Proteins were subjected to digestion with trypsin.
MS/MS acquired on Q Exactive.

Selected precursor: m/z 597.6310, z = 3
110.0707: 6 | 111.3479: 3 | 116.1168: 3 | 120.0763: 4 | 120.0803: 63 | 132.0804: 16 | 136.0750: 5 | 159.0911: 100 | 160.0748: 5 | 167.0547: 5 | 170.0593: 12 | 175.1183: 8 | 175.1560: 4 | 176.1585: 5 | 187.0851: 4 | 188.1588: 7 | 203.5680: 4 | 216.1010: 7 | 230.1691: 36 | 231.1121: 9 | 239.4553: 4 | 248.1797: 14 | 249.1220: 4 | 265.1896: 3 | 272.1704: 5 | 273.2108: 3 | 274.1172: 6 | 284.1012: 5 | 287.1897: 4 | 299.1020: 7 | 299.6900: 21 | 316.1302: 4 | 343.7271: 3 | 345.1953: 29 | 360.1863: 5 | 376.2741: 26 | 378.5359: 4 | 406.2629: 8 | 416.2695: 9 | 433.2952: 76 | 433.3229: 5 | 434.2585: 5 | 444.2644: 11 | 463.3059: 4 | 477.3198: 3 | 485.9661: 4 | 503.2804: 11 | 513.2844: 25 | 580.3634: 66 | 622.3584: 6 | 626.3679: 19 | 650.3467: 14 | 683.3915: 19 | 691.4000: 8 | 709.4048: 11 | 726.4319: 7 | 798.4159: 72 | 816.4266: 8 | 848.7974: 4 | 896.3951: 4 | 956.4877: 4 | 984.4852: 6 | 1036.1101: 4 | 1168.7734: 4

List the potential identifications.
* [TMT6plex]-DVS[Phospho]LGDWEFGK[TMT6plex] (99%)

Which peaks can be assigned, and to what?
- 376.27: y1
- 433.30: y2
- 580.36: y3
- 709.40: y4
- 345.20: b1
- 444.26: b2
- 896.40: b6
- 691.40: y4-18
- 513.28: b3-98
- 626.37: b4-98
- 683.39: b5-98
- 798.42: b6-98
- 416.27: a2
- 316.13: int WE
- 120.08: immonium F
- 159.09: immonium W
- 230.17: cleaved tag

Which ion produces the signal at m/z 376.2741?
The m/z 376.2741 peak is y1, meaning the last residue (K), charge 1+.

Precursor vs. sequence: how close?
The mass error is +1.0 ppm, as the calculated m/z is 597.6304.

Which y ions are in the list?
y1, y2, y3 and y4.

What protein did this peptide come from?
182 kDa tankyrase-1-binding protein (TNKS1BP1, Q9C0C2), residues 880 to 890.